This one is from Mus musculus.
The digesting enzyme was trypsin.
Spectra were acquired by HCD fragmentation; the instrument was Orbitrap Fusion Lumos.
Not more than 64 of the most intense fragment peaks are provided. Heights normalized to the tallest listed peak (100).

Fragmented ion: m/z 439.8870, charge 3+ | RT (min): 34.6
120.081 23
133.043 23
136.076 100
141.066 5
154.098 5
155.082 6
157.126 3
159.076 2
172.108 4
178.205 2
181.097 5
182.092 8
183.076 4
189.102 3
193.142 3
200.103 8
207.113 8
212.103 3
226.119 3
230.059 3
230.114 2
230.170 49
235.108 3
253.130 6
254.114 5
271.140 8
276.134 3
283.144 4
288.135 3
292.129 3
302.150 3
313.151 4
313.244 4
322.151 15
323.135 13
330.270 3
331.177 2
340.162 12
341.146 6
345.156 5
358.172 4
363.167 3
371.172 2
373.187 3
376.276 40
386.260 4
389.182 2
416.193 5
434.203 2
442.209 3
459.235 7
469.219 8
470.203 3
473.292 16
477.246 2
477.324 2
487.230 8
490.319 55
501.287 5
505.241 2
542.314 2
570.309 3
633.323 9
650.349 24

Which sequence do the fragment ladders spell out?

The precursor ion (m/z 439.8870, charge 3+) has a neutral mass of 1316.639 Da.

In the y series, reading runs from the C-terminus and begins at water plus a proton (19.018):
y1 376.276: +357.258 = K(+229.16)
y2 490.319: +114.043 = N
y3 650.349: +160.030 = C(+57.02)
How far from the last y ion to MH+? 667.30 = a gap of unknown composition

b ladder from the N-terminus, baseline proton = 1.007:
b2 200.103: +199.096 = perhaps A + Q (order unknown)
b3 271.140: +71.037 = A
b4 358.172: +87.032 = S
b5 505.241: +147.069 = F

Between the cleavages of b 505.241 and y 650.349, by the precursor mass: 163.06 = Y

What the steps support is [199.096]ASFYC[Carbamidomethyl]NK[TMT6plex]; they leave the rest open.

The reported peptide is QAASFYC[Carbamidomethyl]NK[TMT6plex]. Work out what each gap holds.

Gap 199.096 -> QA (199.096)
Total: 1316.639 Da calculated, 1316.639 Da from the precursor.

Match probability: 0.99
Fragment assignments: Y immonium = 136.076 | y2 = 490.319 | intact tag = 230.170 | y1 = 376.276 | y3 = 650.349 | C(cam) immonium = 133.043 | F immonium = 120.081 | y2-NH3 = 473.292 | b4-H2O = 340.162 | y3-NH3 = 633.323 | b2 = 200.103 | b5-H2O = 487.230 | b2-H2O = 182.092 | int(SF-CO) = 207.113 | b3 = 271.140 | b3-H2O = 253.130 | b4-NH3 = 341.146 | b3-NH3 = 254.114 | int(AS-H2O) = 141.066 | b2-NH3 = 183.076 | b4 = 358.172 | a2 = 172.108 | int(SF) = 235.108 | int(AAS-H2O) = 212.103 | int(AAS) = 230.114 | b5 = 505.241 | a5 = 477.246 | int(AS) = 159.076